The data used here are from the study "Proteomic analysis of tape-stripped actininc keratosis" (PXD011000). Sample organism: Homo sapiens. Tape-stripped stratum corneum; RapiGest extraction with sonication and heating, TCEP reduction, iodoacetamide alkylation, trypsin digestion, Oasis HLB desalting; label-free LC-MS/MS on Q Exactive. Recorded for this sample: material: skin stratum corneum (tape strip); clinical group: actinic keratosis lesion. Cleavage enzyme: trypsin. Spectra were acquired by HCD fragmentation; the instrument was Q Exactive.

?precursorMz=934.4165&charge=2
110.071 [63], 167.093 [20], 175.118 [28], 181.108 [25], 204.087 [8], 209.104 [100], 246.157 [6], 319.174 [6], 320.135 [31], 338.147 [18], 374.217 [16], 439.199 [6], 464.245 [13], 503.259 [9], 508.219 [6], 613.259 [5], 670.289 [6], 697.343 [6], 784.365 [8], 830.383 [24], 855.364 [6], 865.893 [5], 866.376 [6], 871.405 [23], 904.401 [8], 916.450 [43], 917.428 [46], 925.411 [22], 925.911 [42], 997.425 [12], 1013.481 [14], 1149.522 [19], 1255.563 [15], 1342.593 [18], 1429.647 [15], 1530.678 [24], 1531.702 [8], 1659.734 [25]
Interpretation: HAETSSGGQAASSH(cam)EQAR (confidence 90%)
Modified residues: carbamidomethylation on H14
Chemical formula: C72H114N28O31
Precursor error: -1.1 ppm
Matched intensity: 72%
Cleavages seen: 14 of 17
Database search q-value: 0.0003
Source protein: Filaggrin (FLG, P20930)
Organism: Homo sapiens
Residues the ladder does not order: G8-Q9
Ions assigned: 110.071 [H immonium] | 175.118 [y(1)+] | 181.108 [a(2)+] | 209.104 [b(2)+] | 246.157 [y(2)+] | 320.135 [b(3)-H2O+] | 338.147 [b(3)+] | 374.217 [y(3)+] | 439.199 [b(4)+] | 503.259 [y(4)+] | 508.219 [b(5)-H2O+] | 613.259 [b(6)+] | 670.289 [b(7)+] | 697.343 [y(5)+] | 784.365 [y(6)+] | 830.383 [y(16)++] | 855.364 [b(9)+] | 865.893 [y(17)++] | 871.405 [y(7)+] | 925.411 [precursor-H2O++] | 925.911 [precursor-NH3++] | 997.425 [b(11)+] | 1013.481 [y(9)+] | 1429.647 [y(14)+] | 1530.678 [y(15)+] | 1659.734 [y(16)+]